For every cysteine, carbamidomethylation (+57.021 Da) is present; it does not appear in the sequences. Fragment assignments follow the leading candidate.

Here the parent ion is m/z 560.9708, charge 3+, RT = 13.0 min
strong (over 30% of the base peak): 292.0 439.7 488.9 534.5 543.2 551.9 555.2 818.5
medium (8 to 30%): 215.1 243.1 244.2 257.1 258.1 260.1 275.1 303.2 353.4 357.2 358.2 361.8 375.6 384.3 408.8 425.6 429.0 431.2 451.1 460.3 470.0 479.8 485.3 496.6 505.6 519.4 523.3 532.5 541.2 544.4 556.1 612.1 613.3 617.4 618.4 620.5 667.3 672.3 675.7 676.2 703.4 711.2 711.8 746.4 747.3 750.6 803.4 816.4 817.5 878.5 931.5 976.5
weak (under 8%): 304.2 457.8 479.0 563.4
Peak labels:
243.1	b4(2+) or y2-NH3
260.1	y2
357.2	b3
439.7	b7(2+)
485.3	b4
534.5	y9(2+)
612.1	b10(2+)
613.3	b5
672.3	y6
711.2	b12(2+)
750.6	b6
803.4	y7
878.5	b7
931.5	y8
Candidate peptides:
  RTVQQHQMVNQALK (0.99)
Mass error: +1.0 ppm
Share of listed intensity explained: 23%
Backbone bonds with an ion: 8 of 13
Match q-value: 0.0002
Measured neutral mass: 1679.891 Da

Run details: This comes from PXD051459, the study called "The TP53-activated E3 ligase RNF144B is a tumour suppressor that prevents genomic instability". The sample originates from Mus musculus. The sample: material: oncogene-expressing (E1A, HRas G12V) mouse embryonic fibroblasts; genotype: Rnf144b knockdown (shRNA); medium: DMEM with 10% FBS. Cleavage enzyme: trypsin. Peptides were fragmented with HCD and the spectra were recorded on Orbitrap Eclipse. Fragment m/z values are accurate only to about 0.5.